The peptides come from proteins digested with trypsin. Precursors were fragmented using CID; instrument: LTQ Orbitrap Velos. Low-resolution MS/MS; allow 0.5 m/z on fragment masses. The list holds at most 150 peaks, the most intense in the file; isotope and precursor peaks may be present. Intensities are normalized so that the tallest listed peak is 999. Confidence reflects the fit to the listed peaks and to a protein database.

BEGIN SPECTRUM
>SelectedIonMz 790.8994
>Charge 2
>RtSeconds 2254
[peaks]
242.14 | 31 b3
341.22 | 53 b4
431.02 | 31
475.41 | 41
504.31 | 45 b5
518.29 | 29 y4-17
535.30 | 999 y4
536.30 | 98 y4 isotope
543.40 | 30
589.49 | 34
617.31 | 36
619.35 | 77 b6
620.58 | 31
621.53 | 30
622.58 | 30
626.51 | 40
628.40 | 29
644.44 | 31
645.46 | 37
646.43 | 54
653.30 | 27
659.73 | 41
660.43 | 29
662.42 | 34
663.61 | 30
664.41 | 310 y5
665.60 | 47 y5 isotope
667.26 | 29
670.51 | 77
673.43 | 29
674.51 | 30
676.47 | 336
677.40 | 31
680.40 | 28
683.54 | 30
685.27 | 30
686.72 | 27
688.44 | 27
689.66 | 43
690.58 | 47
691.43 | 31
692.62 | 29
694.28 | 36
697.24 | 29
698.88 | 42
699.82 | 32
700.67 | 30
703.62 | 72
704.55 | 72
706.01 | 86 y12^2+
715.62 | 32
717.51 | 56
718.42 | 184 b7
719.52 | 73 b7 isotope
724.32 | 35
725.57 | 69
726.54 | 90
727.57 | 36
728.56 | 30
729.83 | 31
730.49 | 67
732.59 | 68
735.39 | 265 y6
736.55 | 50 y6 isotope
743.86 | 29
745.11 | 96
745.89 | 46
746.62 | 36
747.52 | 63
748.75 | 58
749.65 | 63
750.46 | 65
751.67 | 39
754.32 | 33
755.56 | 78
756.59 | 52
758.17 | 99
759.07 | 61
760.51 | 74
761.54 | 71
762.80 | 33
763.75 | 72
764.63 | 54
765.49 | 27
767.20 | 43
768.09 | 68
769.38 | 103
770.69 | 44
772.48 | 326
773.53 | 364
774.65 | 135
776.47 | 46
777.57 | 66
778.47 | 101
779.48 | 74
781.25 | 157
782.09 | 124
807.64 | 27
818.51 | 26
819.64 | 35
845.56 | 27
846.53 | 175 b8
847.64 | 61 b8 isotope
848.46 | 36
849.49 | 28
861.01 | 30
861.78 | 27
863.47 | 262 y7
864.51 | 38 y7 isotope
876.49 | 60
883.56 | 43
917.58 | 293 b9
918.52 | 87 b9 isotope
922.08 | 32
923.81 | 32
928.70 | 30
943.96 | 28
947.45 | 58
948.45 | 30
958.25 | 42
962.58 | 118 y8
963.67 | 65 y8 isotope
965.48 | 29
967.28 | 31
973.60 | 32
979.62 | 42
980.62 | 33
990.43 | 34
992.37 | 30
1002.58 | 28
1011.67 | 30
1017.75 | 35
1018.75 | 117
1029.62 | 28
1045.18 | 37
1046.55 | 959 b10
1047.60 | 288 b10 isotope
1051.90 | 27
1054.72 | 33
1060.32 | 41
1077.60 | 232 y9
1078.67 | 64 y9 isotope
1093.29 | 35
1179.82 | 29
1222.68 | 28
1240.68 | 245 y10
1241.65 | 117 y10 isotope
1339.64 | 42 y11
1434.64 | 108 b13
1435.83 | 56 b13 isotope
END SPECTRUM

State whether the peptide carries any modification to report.
None.

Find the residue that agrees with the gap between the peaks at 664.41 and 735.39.
The residue matching the gap of 70.98 is alanine (A), residue mass 71.04.

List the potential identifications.
AVAVYDVQAEPQYK
Chance of being right: 0.99

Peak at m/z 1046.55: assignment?
The peak at m/z 1046.55 is the ion b10, which here means the first 10 residues (AVAVYDVQAE), charge 1+.

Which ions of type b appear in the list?
b3, b4, b5, b6, b7, b8, b9, b10 and b13.

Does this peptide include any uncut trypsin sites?
Missed sites: 0.